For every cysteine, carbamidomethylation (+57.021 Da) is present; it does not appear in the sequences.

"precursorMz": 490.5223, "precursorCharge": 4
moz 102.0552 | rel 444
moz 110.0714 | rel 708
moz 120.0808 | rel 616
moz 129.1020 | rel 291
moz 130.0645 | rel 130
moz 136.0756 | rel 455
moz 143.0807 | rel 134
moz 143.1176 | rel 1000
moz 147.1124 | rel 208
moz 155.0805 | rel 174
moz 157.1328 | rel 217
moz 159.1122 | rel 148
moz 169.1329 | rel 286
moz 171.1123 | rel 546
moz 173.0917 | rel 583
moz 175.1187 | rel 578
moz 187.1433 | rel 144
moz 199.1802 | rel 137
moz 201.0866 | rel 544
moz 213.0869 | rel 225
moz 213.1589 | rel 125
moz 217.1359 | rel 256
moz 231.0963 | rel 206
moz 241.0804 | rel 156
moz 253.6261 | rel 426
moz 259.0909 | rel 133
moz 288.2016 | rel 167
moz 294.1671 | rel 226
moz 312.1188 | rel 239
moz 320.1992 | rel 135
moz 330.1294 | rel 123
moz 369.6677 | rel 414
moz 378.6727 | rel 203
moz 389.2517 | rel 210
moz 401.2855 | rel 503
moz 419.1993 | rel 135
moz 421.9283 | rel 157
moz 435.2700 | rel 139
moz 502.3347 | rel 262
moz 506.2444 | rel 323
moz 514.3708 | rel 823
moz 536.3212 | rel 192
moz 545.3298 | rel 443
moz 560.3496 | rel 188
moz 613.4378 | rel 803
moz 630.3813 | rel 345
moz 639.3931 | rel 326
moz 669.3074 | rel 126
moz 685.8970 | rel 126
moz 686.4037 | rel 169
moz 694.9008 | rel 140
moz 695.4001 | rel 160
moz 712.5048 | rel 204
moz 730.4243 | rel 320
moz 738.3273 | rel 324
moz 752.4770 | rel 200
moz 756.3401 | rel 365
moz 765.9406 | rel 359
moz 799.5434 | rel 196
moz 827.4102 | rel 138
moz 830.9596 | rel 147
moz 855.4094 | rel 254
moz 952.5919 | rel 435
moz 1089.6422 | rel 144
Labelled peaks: y1 = 175.1187, y2 = 288.2016, y3 = 389.2517, y4 = 502.3347, y5 = 639.3931, y5++ = 320.1992, y6 = 752.4770, y8 = 952.5919, y9 = 1089.6422, y9++ = 545.3298, y11++ = 630.3813, y12++ = 694.9008, y13++ = 730.4243, y14++ = 765.9406, b2 = 171.1123, y9-H2O++ = 536.3212, y12-H2O++ = 685.8970, a2 = 143.1176, int(AEE-H2O) = 312.1188, int(AEE) = 330.1294, immonium E = 102.0552, immonium H = 110.0714, y12-H2O++ 13C = 686.4037, y12++ 13C = 695.4001
Proposed peptide: VAEEAAEGIHSLLHITLR
Confidence: 99%
PTMs: none
Formula: C86H143N25O27
Calculated mass: 1958.0585 Da
Mass error: +0.8 ppm
Backbone bonds with an ion: 13 of 17
From protein: Protein MROH8 (MROH8, Q9H579)
Protein positions: 269-286

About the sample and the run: The specimen is from Homo sapiens. Recorded for this sample: material: ejaculated spermatozoa. Digested with trypsin. Tandem mass spectra were obtained by HCD.